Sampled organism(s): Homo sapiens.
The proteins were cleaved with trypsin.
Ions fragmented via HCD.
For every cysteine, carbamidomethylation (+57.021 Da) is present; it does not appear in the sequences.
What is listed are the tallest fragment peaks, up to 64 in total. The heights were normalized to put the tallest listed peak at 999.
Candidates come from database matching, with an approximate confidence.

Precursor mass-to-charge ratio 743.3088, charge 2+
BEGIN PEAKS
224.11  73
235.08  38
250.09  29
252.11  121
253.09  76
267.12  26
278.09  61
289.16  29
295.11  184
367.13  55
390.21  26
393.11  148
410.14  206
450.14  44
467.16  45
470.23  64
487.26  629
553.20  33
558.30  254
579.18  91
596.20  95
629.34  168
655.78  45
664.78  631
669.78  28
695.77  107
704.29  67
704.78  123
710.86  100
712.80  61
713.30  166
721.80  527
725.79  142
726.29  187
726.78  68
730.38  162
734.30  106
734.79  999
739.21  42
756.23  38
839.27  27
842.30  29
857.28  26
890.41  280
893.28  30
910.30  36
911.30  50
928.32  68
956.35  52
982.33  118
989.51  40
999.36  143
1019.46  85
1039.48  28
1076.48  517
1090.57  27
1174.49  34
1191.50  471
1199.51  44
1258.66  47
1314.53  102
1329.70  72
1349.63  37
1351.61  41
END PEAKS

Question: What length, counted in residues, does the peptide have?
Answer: 13 amino acid residues.

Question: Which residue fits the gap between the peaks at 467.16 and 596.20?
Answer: For a gap of 129.04, the match is glutamate (E), with residue mass 129.04.

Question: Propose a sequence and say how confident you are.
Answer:
1. (carb)-NHDGECTAAPTNR (0.99)

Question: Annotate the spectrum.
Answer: 734.79 = p-17^2, 664.78 = y12^2, 487.26 = y4, 1076.48 = y10, 1191.50 = y11, 890.41 = y8, 558.30 = y5, 410.14 = b3, 295.11 = b2, 629.34 = y6, 730.38 = y7, 393.11 = b3-17, 999.36 = b9, 982.33 = b9-17, 734.30 = p-18^2, 596.20 = b5, 579.18 = b5-17, 1019.46 = y9, 253.09 = int(HD), 928.32 = b8, 470.23 = y4-17, 278.09 = b2-17, 911.30 = b8-17, 467.16 = b4, 655.78 = y12-18^2, 450.14 = b4-17, 739.21 = b6-17, 756.23 = b6, 910.30 = b8-18, 289.16 = y2, 839.27 = b7-18, 857.28 = b7, 267.12 = a2, 390.21 = y3